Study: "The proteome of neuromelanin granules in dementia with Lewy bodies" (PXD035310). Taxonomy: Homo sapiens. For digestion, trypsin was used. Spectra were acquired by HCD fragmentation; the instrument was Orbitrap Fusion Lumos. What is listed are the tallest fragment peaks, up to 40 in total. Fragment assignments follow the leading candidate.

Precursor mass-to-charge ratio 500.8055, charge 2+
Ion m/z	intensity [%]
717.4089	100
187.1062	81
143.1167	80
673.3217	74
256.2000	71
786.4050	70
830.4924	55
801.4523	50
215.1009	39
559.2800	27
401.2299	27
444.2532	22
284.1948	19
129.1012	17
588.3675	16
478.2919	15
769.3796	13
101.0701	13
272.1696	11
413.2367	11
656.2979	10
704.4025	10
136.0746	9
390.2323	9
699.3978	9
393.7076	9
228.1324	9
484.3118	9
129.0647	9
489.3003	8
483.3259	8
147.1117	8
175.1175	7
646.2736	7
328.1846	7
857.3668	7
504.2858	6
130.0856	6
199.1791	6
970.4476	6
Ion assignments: 147.1117: y1 +K, 390.2323: y3 +KD, 489.3003: y4 +V, 588.3675: y5 +V, 717.4089: y6 +E, 830.4924: y7 +L, 284.1948: b2 +[Carbamidomethyl]-IL, 413.2367: b3 +E, 129.1012: y1-H2O, 130.0856: y1-NH3, 699.3978: y6-H2O, 143.1167: a1, 256.2000: a2, 328.1846: EVV internal
Likeliest peptide: [Carbamidomethyl]-ILEVVKDK, 70%